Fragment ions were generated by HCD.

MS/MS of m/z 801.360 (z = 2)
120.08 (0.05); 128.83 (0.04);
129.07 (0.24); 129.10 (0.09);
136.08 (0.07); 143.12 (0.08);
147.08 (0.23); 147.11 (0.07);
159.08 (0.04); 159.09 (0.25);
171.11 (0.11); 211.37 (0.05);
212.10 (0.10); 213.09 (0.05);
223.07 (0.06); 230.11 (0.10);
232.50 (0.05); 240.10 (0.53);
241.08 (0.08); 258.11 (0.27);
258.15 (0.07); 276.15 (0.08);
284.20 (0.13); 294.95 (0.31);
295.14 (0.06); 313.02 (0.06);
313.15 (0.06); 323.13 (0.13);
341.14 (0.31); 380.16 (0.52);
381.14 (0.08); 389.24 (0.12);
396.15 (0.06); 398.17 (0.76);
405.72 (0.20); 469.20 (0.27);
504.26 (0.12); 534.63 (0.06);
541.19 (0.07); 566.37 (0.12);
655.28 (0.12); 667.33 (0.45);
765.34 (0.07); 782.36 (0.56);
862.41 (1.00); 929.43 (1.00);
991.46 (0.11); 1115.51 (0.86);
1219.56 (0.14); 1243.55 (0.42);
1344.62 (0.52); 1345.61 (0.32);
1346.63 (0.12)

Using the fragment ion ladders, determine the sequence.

The 2+ precursor at m/z 801.360 corresponds to a neutral mass of 1600.705 Da.

In the y series, reading runs from the C-terminus and begins at water plus a proton (19.018):
y1 147.11: +128.09 = K
y2 276.15: +129.04 = E
y3 389.24: +113.09 = L/I
y4 504.26: +115.02 = D
y5 667.33: +163.07 = Y
y6 782.36: +115.03 = D
y7 929.43: +147.07 = F
y8 1115.51: +186.08 = W
y ion 1243.55: +128.04 = a gap (could be Q, or A + G, in either order)
Delta (MH+ - last y): 358.16 = a gap, not read here

Partial sequence: [gap 358.16][gap 128.04]WFDYDLEK. Mass does not tell L from I, so L stands for either.

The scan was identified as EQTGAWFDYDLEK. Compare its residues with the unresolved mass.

358.16 Da is EQT, whose residues add up to 358.149.
128.04 Da is GA, whose residues add up to 128.059.
Calculated mass 1600.705 Da; observed 1600.705 Da.

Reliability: 99%
Assigned peaks:
147.11: y1
276.15: y2
389.24: y3
504.26: y4
667.33: y5
782.36: y6
929.43: y7
1115.51: y8
1243.55: y10
1344.62: y11
258.11: b2
129.10: y1-18
258.15: y2-18
765.34: y6-17
240.10: b2-18
241.08: b2-17
341.14: b3-18
398.17: b4-18
469.20: b5-18
655.28: b6-18
230.11: a2
129.07: int(GA)
541.19: int(FDYD)
120.08: F immonium
136.08: Y immonium
159.09: W immonium